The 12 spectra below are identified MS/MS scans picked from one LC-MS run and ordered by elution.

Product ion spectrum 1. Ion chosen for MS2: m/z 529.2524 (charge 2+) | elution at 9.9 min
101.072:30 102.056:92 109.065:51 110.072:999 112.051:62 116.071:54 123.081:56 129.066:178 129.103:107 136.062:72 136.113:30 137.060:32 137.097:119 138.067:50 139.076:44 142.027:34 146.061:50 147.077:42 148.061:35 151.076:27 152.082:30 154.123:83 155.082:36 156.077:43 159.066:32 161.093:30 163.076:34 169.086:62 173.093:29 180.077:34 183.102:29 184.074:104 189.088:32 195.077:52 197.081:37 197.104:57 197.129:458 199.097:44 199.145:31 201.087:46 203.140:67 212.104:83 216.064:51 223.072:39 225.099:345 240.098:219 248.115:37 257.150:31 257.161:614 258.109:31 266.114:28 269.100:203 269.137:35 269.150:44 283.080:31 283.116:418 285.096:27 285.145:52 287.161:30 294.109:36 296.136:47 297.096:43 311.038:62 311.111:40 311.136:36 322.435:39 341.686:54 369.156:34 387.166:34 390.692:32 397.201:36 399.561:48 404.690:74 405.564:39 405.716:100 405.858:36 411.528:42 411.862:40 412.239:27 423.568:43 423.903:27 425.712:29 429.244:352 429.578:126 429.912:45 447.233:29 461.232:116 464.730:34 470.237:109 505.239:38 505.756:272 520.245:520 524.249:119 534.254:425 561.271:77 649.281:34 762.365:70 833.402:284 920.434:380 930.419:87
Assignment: HSALDTREE 0.99
PTMs: none
Molecular formula: C42H68N14O18
Monoisotopic mass: 1056.4836 Da
Protein match: Secretogranin-1 (Chgb, P16014)
Residues the ladder does not order: T6-E8
Explained peaks: imm E = 102.06, imm H = 110.07, y1 = 148.06, a2 = 197.10, b2 = 225.10, b3 = 296.14, prec-H2O 2+ = 520.25, b5 = 524.25, y4 = 534.25, y5 = 649.28, y6 = 762.37, y7 = 833.40, y8 = 920.43

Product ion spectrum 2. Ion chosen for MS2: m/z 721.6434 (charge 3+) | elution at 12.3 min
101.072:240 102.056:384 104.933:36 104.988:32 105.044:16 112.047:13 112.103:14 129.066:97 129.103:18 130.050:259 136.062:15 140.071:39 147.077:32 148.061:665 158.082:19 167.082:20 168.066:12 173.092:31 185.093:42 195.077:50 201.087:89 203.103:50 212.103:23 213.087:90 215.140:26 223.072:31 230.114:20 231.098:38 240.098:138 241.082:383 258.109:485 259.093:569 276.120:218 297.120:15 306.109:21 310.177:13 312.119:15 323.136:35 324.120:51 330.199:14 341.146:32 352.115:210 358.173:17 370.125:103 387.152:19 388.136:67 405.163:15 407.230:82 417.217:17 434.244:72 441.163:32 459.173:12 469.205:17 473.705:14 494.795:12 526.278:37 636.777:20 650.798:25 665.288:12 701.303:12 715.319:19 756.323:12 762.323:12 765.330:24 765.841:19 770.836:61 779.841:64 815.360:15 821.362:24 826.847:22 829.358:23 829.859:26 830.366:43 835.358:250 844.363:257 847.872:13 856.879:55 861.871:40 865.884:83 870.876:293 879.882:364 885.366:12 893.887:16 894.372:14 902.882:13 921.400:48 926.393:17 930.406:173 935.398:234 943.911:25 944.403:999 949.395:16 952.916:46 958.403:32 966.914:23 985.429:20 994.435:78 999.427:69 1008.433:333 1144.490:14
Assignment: ETQQERENEREEEAEQE 0.99
PTMs: none
Molecular formula: C83H131N27O41
Monoisotopic mass: 2161.8996 Da
Protein match: Neurosecretory protein VGF (Vgf, Q0VGU4)
Residues the ladder does not order: E1-T2, Q4-E9
Explained peaks: imm Q = 101.07, a1 = 102.06, y1-H2O = 130.05, y1 = 148.06, internal-EA-CO = 173.09, internal-EA = 201.09, a2 = 203.10, internal-TQ-H2O = 212.10, b2-H2O = 213.09, internal-TQ = 230.11, b2 = 231.10, y2-H2O = 258.11, y2-NH3 = 259.09, y2 = 276.12, b3-H2O = 341.15, internal-TQQ = 358.17, y3-H2O = 387.15, y3-NH3 = 388.14, y3 = 405.16, y4-NH3 = 459.17, b4-H2O = 469.21, b10 2+ = 650.80, b11 2+ = 715.32, y12-H2O 2+ = 765.33, b12-H2O 2+ = 770.84, b12 2+ = 779.84, b13-H2O 2+ = 835.36, b13 2+ = 844.36, b14-H2O 2+ = 870.88, b14 2+ = 879.88, y14-H2O 2+ = 893.89, y14-NH3 2+ = 894.37, y14 2+ = 902.88, b15-H2O 2+ = 935.40, b15 2+ = 944.40, y15-NH3 2+ = 958.40, y15 2+ = 966.91, b16-H2O 2+ = 999.43, b16 2+ = 1008.43, b9 = 1144.49

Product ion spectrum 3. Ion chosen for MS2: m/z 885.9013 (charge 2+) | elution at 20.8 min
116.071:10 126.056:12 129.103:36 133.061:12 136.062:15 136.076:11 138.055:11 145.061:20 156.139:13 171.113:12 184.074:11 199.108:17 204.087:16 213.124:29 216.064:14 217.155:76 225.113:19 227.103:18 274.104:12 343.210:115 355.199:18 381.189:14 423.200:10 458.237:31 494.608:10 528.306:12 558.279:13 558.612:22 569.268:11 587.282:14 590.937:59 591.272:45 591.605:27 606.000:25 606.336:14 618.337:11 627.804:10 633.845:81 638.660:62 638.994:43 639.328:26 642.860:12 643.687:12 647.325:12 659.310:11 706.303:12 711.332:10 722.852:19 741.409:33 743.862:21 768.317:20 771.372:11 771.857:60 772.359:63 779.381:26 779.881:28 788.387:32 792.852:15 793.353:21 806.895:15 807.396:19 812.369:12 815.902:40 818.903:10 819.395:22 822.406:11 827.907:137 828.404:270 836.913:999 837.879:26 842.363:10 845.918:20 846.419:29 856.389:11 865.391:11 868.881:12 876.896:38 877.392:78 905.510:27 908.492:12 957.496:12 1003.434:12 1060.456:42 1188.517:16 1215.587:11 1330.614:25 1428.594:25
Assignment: [Acetyl]-ADPEKQGPAESRAEDE 0.90
PTMs: acetylation on the N-terminus
Molecular formula: C71H111N21O32
Monoisotopic mass: 1769.7704 Da
Protein match: Nucleosome assembly protein 1-like 5 (Nap1l5, Q9JJF0)
Residues the ladder does not order: A1-D2, P3-K5, P8-E10, S11-D15
Explained peaks: y6 = 706.30, b6 = 711.33, y14 2+ = 771.86, y14 2+ 13C = 772.36, b15 2+ = 812.37, prec-H2O 2+ = 876.90, prec-H2O 2+ 13C = 877.39, y9 = 1003.43, y10 = 1060.46, y11 = 1188.52

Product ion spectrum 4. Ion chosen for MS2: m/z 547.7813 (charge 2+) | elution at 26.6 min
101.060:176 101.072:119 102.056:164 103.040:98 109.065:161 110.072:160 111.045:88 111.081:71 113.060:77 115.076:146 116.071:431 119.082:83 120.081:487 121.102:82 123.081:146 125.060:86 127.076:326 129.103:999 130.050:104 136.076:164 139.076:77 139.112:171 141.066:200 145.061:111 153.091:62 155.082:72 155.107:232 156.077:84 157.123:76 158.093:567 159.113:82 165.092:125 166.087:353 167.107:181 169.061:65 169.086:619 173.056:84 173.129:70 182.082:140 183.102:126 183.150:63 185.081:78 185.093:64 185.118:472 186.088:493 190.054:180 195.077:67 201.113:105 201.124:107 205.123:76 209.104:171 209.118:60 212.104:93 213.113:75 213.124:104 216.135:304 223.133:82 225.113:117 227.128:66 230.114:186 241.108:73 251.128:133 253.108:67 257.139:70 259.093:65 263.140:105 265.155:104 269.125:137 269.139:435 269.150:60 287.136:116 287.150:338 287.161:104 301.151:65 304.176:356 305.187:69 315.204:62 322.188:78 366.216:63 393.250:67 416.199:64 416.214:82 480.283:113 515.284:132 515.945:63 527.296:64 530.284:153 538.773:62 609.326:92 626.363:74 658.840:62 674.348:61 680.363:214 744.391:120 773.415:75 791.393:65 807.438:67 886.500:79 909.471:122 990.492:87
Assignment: NATQAESKVF 0.99
PTMs: none
Molecular formula: C47H75N13O17
Monoisotopic mass: 1093.5404 Da
Protein match: 14-3-3 protein beta/alpha (Ywhab, Q9CQV8)
Residues the ladder does not order: N1-A2
Explained peaks: imm Q = 101.07, imm E = 102.06, imm F = 120.08, a2 = 158.09, y1 = 166.09, b2-NH3 = 169.06, b2 = 186.09, y2 = 265.16, b3-H2O = 269.13, b3 = 287.14, internal-ATQ = 301.15, internal-SKV = 315.20, y3 = 393.25, internal-AESK = 416.21, y4 = 480.28, prec-H2O 2+ = 538.77, y5 = 609.33, y6 = 680.36, y7-NH3 = 791.39, y8 = 909.47

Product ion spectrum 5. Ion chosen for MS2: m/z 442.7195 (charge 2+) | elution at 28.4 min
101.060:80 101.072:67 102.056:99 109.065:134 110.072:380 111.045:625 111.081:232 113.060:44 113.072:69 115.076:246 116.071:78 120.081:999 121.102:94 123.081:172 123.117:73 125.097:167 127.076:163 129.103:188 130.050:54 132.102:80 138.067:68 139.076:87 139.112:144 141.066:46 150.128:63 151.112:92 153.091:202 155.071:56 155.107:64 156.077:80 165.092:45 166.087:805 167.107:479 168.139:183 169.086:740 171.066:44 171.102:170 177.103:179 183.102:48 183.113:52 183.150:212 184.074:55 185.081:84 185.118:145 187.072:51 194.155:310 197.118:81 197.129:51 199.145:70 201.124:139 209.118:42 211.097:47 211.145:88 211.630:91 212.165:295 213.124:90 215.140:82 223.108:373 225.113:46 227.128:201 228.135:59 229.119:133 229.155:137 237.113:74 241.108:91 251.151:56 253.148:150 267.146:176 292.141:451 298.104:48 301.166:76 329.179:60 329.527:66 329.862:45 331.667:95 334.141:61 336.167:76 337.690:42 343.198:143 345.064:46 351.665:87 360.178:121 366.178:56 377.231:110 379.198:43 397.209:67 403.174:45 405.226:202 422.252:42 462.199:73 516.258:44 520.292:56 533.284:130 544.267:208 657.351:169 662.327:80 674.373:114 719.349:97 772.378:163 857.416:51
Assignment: PGHLQEGF 0.98
PTMs: none
Molecular formula: C40H57N11O12
Monoisotopic mass: 883.4188 Da
Protein match: SERPINE1 mRNA-binding protein 1 (Serbp1, Q9CY58)
Residues the ladder does not order: P1-H3
Explained peaks: imm Q = 101.07, imm E = 102.06, imm H = 110.07, imm F = 120.08, y1 = 166.09, y2 = 223.11, b5 2+ = 267.15, b3 = 292.14, b6 2+ = 331.67, y3-H2O = 334.14, b7-NH3 2+ = 351.67, b7 2+ = 360.18, a4 = 377.23, b4 = 405.23, y4-H2O = 462.20, b5-NH3 = 516.26, b5 = 533.28, b6 = 662.33, b7 = 719.35

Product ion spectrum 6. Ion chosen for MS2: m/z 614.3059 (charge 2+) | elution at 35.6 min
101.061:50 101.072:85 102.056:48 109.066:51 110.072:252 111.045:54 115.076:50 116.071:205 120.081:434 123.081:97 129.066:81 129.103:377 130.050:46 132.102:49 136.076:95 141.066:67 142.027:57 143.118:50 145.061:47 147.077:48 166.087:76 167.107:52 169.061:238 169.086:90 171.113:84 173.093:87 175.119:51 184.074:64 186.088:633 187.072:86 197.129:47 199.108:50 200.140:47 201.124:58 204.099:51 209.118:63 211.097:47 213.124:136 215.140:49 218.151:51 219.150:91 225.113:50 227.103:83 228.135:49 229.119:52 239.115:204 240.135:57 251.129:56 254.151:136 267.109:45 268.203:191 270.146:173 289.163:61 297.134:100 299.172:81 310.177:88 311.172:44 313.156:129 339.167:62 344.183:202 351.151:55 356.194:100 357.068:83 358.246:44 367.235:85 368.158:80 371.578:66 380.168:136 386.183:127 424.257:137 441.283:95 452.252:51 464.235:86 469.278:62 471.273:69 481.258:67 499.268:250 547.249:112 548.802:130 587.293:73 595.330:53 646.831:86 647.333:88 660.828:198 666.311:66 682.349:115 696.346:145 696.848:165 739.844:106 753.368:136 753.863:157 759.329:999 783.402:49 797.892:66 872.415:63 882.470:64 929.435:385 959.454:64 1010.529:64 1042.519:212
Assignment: GQLGLPDEENR 0.99
PTMs: none
Molecular formula: C50H82N16O20
Monoisotopic mass: 1226.5891 Da
Protein match: Secretogranin-2 (Scg2, Q03517)
Residues the ladder does not order: G1-Q2, P6-D7
Explained peaks: imm Q = 101.07, imm E = 102.06, b2-NH3 = 169.06, y1 = 175.12, b2 = 186.09, y2 = 289.16, b3 = 299.17, b4-NH3 = 339.17, b4 = 356.19, y6 2+ = 380.17, a5 = 441.28, b5-NH3 = 452.25, b5 = 469.28, y4 = 547.25, y6 = 759.33, y7 = 872.42, y8 = 929.44, y9 = 1042.52

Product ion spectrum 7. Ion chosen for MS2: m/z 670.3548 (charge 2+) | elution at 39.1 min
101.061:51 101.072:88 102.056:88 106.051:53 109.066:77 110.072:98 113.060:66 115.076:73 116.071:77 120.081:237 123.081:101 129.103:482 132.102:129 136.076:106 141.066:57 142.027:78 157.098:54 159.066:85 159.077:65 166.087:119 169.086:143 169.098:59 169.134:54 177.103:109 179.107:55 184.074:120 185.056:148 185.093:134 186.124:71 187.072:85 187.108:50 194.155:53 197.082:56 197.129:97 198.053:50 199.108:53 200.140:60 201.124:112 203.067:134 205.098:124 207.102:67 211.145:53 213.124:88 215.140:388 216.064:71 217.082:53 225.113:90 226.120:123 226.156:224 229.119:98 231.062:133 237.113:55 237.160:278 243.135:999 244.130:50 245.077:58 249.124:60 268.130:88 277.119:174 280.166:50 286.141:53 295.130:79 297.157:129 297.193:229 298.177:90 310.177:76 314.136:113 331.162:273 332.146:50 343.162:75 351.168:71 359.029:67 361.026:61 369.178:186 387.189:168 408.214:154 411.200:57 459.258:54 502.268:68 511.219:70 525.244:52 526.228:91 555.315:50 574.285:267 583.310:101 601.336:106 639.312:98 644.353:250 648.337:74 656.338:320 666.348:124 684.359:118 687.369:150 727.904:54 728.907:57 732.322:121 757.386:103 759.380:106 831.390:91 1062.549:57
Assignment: PSTTPVTPAQNNL 0.90
PTMs: none
Molecular formula: C57H94N16O21
Monoisotopic mass: 1338.6779 Da
Protein match: Clathrin coat assembly protein AP180 (Snap91, Q61548)
Residues the ladder does not order: P1-S2, P5-V6, P8-N12
Explained peaks: imm Q = 101.07, y1 = 132.10, a2 = 157.10, b2 = 185.09, y2-NH3 = 229.12, b3-H2O = 268.13, b3 = 286.14, y3-NH3 = 343.16, b4-H2O = 369.18, b4 = 387.19, a6 = 555.32, b6 = 583.31, y6-NH3 = 639.31, y6 = 656.34, b7-H2O = 666.35, b7 = 684.36, y7 = 757.39

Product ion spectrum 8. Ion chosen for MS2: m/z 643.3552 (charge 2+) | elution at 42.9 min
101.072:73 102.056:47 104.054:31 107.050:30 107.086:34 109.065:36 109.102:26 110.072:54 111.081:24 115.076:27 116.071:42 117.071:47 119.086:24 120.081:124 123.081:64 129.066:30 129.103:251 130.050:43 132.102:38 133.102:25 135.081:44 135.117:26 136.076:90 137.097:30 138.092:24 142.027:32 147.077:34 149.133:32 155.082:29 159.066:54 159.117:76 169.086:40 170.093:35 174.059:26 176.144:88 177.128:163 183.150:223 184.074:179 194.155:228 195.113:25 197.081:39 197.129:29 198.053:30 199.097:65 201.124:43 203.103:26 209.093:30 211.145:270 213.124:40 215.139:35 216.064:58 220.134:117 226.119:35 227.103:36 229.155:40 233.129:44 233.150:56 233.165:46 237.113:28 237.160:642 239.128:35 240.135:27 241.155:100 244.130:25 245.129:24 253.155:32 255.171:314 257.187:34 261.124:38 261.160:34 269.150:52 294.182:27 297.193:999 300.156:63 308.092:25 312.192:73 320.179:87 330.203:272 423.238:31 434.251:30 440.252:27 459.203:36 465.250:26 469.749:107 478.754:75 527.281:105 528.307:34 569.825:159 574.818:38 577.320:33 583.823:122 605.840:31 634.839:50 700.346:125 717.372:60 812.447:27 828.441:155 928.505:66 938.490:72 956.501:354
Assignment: [Acetyl]-MERLQKQPLT 0.99
PTMs: acetylation on the N-terminus
Molecular formula: C55H96N16O17S
Monoisotopic mass: 1284.6860 Da
Protein match: Dematin (Dmtn, Q9WV69)
Residues the ladder does not order: E2-R3, L4-Q5
Explained peaks: imm Q = 101.07, y1-H2O = 102.06, imm M = 104.05, b1 = 174.06, y2-H2O = 215.14, y2 = 233.15, y3-H2O = 312.19, y3 = 330.20, y4-H2O = 440.25, b3 = 459.20, b7-H2O 2+ = 469.75, b7 2+ = 478.75, b8 2+ = 527.28, b9-H2O 2+ = 574.82, b9 2+ = 583.82, prec-NH3 2+ = 634.84, b5 = 700.35, b6 = 828.44, a7 = 928.51, b7-H2O = 938.49, b7 = 956.50

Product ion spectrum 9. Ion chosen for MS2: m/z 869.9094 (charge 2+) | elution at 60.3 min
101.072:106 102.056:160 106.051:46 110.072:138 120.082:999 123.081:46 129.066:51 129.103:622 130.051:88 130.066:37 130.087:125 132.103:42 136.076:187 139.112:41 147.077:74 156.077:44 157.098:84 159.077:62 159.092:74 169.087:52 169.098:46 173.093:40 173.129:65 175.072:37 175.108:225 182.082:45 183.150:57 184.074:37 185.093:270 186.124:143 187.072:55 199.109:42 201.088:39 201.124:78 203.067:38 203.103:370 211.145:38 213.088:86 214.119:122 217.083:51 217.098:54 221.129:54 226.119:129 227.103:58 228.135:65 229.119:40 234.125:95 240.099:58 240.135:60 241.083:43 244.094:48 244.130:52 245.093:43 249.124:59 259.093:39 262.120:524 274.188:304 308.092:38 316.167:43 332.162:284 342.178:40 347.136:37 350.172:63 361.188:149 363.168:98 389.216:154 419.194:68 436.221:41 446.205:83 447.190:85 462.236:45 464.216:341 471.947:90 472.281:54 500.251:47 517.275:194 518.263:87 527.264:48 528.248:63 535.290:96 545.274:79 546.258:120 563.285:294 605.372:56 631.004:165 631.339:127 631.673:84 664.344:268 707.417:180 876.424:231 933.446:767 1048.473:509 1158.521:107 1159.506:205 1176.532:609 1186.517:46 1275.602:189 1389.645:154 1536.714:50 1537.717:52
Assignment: TTFNVQDGPDFQDRV 0.99
PTMs: none
Molecular formula: C75H111N21O27
Monoisotopic mass: 1737.7958 Da
Protein match: Thioredoxin, mitochondrial (Txn2, P97493)
Residues the ladder does not order: P9-D10, R14-V15
Explained peaks: imm Q = 101.07, imm F = 120.08, a2 = 175.11, b2-H2O = 185.09, internal-NV-CO = 186.12, b2 = 203.10, internal-PD = 213.09, internal-NV = 214.12, internal-TF-CO = 221.13, internal-VQ = 228.14, internal-FN-CO = 234.13, internal-QD = 244.09, internal-TF = 249.12, internal-FN = 262.12, y2 = 274.19, b3-H2O = 332.16, internal-NVQ = 342.18, b3 = 350.17, internal-FNV = 361.19, internal-TFN = 363.17, y3 = 389.22, a4 = 436.22, b4-H2O = 446.21, b4-NH3 = 447.19, internal-TFNV = 462.24, b4 = 464.22, y4-NH3 = 500.25, y4 = 517.28, a5 = 535.29, b5-H2O = 545.27, b5-NH3 = 546.26, b5 = 563.29, y5 = 664.34, y7 = 876.42, y8 = 933.45, y9 = 1048.47, y10-H2O = 1158.52, y10-NH3 = 1159.51, y10 = 1176.53, y11 = 1275.60, y12 = 1389.65, y13 = 1536.71, y13 13C = 1537.72

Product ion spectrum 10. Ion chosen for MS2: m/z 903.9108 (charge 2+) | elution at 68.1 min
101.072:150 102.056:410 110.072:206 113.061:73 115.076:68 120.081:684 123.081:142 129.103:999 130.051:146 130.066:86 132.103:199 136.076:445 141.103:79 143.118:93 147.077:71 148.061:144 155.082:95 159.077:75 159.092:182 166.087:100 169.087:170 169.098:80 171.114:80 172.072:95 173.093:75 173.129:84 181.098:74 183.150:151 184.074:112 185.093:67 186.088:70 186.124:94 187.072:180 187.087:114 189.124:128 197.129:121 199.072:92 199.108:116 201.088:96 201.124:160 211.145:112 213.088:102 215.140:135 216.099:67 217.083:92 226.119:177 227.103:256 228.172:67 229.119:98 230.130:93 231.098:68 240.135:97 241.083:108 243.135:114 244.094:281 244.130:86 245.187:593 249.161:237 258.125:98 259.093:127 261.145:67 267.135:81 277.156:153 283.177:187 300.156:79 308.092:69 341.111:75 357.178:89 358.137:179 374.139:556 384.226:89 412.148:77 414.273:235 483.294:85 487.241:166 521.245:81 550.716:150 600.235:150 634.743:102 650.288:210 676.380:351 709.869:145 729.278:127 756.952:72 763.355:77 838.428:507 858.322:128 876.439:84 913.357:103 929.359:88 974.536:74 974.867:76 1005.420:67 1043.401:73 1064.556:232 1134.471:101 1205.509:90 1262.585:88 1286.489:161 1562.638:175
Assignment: LYPM[Oxidation]EPEEEANGGEIL 0.99
PTMs: oxidation on M4
Molecular formula: C78H119N17O30S
Monoisotopic mass: 1805.8029 Da
Protein match: Proenkephalin-A (Penk, P22005)
Residues the ladder does not order: L1-Y2, P3-M4, P6-E8, N11-E14
Explained peaks: imm E = 102.06, y1 = 132.10, imm Y = 136.08, y2 = 245.19, a2 = 249.16, b2 = 277.16, b4 = 521.25, b5 = 650.29, b8 = 1005.42, b9 = 1134.47, b10 = 1205.51, b14 = 1562.64

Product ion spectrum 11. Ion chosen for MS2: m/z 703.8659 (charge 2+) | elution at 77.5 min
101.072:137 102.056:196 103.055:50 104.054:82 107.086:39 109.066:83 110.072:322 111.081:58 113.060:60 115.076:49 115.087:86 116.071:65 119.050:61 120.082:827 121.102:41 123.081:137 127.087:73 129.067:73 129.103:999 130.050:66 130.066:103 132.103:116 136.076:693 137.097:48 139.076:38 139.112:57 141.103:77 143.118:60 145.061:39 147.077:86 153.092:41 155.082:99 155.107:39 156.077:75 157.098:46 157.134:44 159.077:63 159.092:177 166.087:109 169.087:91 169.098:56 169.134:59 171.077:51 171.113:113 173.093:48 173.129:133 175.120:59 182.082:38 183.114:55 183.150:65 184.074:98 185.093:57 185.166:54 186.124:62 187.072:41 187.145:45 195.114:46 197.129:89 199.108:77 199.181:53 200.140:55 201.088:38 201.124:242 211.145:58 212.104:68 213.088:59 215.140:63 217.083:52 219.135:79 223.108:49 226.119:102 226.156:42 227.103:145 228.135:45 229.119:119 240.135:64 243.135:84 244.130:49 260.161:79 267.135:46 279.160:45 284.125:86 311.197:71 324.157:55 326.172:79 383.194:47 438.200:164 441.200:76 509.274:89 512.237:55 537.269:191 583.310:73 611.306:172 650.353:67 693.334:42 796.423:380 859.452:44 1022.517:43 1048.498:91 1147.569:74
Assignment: DLGPEVPPENVLGA 0.90
PTMs: none
Molecular formula: C62H99N15O22
Monoisotopic mass: 1405.7089 Da
Protein match: ProSAAS (Pcsk1n, Q9QXV0)
Residues the ladder does not order: D1-L2, G3-P4, P7-N10, G13-A14
Explained peaks: imm E = 102.06, y2-H2O = 129.07, y2 = 147.08, a2 = 201.12, b2 = 229.12, y3 = 260.16, b4 = 383.19, b5 = 512.24, a6 = 583.31, b6 = 611.31, y8 = 796.42, b10 = 1048.50, b11 = 1147.57

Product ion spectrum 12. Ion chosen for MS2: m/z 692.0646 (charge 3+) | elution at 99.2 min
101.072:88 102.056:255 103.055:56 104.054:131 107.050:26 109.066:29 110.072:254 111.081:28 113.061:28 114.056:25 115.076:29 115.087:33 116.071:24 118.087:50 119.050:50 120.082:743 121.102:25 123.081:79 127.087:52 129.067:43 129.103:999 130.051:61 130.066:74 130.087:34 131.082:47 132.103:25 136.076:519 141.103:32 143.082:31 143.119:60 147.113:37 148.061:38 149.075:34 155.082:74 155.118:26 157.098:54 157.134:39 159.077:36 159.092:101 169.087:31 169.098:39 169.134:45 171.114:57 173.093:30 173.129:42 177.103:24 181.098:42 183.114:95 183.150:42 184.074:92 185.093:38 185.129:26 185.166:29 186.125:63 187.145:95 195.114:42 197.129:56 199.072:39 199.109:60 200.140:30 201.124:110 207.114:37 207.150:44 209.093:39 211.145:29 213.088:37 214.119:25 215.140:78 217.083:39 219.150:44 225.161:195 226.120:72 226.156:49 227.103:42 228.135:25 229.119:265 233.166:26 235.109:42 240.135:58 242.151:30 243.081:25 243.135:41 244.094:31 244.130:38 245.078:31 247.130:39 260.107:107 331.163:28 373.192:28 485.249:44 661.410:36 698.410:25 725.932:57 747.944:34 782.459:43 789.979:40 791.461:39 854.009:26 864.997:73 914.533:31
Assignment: [Acetyl]-AGRKLALKTIDWVSFVEV 0.90
PTMs: acetylation on the N-terminus
Molecular formula: C97H156N24O26
Monoisotopic mass: 2073.1623 Da
Protein match: ATP synthase peripheral stalk subunit d, mitochondrial (Atp5pd, Q9DCX2)
Residues the ladder does not order: G2-W12
Explained peaks: imm E = 102.06, b1 = 114.06, y1 = 118.09, imm F = 120.08, a2 = 143.08, imm W = 159.09, y2-H2O = 229.12, y2 = 247.13, b12 2+ = 698.41, b13 2+ = 747.94, b14-H2O 2+ = 782.46, b14 2+ = 791.46, b15 2+ = 865.00, b16 2+ = 914.53

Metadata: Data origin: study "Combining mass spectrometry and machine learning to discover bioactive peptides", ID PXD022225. Source organism: Mus musculus. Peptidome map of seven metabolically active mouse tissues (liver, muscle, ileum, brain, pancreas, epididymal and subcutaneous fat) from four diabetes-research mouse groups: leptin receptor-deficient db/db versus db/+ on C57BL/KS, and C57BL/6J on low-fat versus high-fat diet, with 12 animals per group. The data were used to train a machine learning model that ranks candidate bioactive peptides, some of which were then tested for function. Sample details: material: brain; strain: C57BL/KS; genotype: Lepr db/+; health: lean control; time: age 15 weeks. Enzyme field: none; sample not digested. Fragmentation was carried out by HCD.